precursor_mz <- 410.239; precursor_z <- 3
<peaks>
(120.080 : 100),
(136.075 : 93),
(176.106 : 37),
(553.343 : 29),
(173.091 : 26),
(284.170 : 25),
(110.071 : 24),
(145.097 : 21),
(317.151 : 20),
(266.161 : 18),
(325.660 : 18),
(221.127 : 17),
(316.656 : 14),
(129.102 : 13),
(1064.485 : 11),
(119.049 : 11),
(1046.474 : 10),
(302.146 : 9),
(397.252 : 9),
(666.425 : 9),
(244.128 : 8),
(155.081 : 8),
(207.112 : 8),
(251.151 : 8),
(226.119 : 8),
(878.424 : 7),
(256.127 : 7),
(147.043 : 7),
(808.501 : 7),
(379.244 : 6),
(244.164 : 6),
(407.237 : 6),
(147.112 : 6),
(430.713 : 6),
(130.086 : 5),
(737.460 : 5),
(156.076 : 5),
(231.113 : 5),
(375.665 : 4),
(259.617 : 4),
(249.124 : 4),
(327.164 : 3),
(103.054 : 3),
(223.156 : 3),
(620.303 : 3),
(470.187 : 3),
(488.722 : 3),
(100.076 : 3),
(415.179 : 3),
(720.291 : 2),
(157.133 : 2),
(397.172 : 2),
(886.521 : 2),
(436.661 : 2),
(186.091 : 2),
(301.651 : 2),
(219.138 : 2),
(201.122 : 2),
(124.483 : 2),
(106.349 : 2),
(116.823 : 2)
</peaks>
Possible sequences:
1. FTATAALGVIHK | 0.99
Modified residues: none | Formula: C57H93N15O15 | Monoisotopic mass: 1227.6976 Da | Explained intensity: 45% | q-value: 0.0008 | Residues the ladder does not order: F1-T2, A3-T4, G8-V9
Fragment annotation:
y1: 147.112
y2: 284.170
y3: 397.252
y5: 553.343
y6: 666.425
y7: 737.460
y8: 808.501
b2: 249.124
y1-18: 129.102
y1-17: 130.086
y2-18: 266.161
y3-18: 379.244
b2-18: 231.113
b3-18: 302.146
a2: 221.127
internal-ATA-18: 226.119
internal-ATA: 244.128
internal-GVIH: 407.237
imm(H): 110.071
imm(F): 120.080

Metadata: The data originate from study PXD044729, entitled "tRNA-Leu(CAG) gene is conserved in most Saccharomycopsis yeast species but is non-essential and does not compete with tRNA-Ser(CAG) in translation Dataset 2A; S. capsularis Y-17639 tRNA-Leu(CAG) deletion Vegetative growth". Taxonomy: Saccharomycopsis capsularis. Recorded for this sample: strain: NRRL Y-17639; genotype: tRNA-Leu(CAG) deletion; material: cells; medium: YPD agar; time: 3 days vegetative growth. The proteins underwent trypsin digestion. Data were collected on Q Exactive. Where isotope peaks gave a fragment's charge, it was converted to its singly charged m/z.